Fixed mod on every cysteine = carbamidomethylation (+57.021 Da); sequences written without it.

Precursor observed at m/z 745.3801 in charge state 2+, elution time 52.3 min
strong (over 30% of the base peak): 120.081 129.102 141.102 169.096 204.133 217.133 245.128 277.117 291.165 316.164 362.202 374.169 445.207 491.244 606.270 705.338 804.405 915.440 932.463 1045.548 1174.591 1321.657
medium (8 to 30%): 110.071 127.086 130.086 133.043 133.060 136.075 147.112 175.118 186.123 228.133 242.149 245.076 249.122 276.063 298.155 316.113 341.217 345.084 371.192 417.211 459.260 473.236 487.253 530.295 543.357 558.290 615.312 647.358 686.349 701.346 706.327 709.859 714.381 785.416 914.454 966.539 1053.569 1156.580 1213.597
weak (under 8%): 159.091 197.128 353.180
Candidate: APFEIQVVDEASGK (confidence 99%)
Mods: none
Molecular formula: C66H104N16O23
Calculated monoisotopic mass: 1488.7460 Da
Precursor error: -0.3 ppm
From protein: ABC transporter domain-containing protein (PHATRDRAFT_27838, B7G0T6)
Measured neutral mass: 1488.746 Da
Order not shown by the fragments: none
Matched peaks: 169.096 (b2), 445.207 (b4), 141.102 (a2), 374.169 (internal PFE), 120.081 (imm. F), 804.405 (y8), 932.463 (y9), 705.338 (y7), 1045.548 (y10), 245.128 (internal PF), 217.133 (internal PF-CO), 606.270 (y6), 291.165 (y3), 915.440 (y9-NH3), 491.244 (y5), 1174.591 (y11), 129.102 (y1-H2O), 362.202 (y4), 1321.657 (y12), 204.133 (y2), 316.164 (b3), 277.117 (internal FE), 530.295 (a5), 487.253 (internal PFEI), 147.112 (y1), 417.211 (a4), 558.290 (b5), 709.859 (y13++), 914.454 (y9-H2O), 242.149 (internal IQ), 615.312 (internal PFEIQ), 249.122 (internal FE-CO), 686.349 (b6), 298.155 (b3-H2O), 130.086 (y1-NH3), 245.076 (internal DE), 473.236 (y5-H2O), 785.416 (b7), 316.113 (internal DEA), 341.217 (internal IQV), 371.192 (internal EIQ), 714.381 (internal PFEIQV), 186.123 (y2-H2O), 701.346 (y13-NH3++), 1156.580 (y11-H2O), 228.133 (internal QV), 353.180 (internal EIQ-H2O)

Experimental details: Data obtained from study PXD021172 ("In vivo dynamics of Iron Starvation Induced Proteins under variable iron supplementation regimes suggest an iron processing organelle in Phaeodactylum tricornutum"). Sampled organism(s): Phaeodactylum tricornutum. Experimental condition: material: cells. Proteins were digested with trypsin. Recorded on Q Exactive Plus.